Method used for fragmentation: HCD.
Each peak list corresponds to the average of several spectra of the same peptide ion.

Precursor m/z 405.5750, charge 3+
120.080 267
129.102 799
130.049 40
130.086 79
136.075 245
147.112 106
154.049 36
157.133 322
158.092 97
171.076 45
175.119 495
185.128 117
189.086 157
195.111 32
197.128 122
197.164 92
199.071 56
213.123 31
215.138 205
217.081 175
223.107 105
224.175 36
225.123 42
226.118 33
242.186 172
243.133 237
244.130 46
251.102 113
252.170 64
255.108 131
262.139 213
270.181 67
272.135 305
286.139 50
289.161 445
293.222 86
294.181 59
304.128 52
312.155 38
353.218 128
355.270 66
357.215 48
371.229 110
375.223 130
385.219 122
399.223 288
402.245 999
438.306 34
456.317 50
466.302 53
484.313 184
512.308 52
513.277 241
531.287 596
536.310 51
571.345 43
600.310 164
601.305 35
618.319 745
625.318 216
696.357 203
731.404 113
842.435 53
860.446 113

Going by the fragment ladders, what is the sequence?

For precursor m/z 405.5750 and charge 3+: neutral mass 1213.703 Da.

The y-ion series, read from the C-terminus, with a start of 19.018 (water plus a proton):
y1 175.119: +156.101 = R
y2 289.161: +114.042 = N
y3 402.245: +113.084 = L/I
y4 531.287: +129.042 = E
y5 618.319: +87.032 = S
y6 731.404: +113.085 = L/I
y7 860.446: +129.042 = E
Subtracting the last y ion from MH+: 354.26 = a gap of unknown composition

In the b series, reading runs from the N-terminus and begins at a proton (1.007):
b2 242.186: +241.179 = a mass that would fit K + L/I
b3 355.270: +113.084 = L/I
b4 484.313: +129.043 = E

Putting the steps together: {241.179}LELSELNR. This is not a full sequence. Any L could be I.

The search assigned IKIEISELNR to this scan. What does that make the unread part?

241.179: IK, 241.179 by calculation
The peptide's calculated mass is 1213.703 Da.

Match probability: 98%
Ion assignments:
* 175.12 = y1 +R
* 289.16 = y2 +N
* 402.25 = y3 +L
* 531.29 = y4 +E
* 618.32 = y5 +S
* 731.40 = y6 +I
* 860.45 = y7 +E
* 242.19 = b2 +IK
* 355.27 = b3 +I
* 484.31 = b4 +E
* 158.09 = y1-NH3
* 272.14 = y2-NH3
* 385.22 = y3-NH3
* 513.28 = y4-H2O
* 600.31 = y5-H2O
* 842.44 = y7-H2O
* 224.18 = b2-H2O
* 466.30 = b4-H2O
* 456.32 = a4
* 189.09 = SE-CO internal
* 199.07 = SE-H2O internal
* 215.14 = IE-CO internal
* 217.08 = SE internal
* 225.12 = IE-H2O internal
* 243.13 = IE internal
* 353.22 = KIE-H2O internal
* 371.23 = KIE internal
* 601.31 = y5-H2O M+1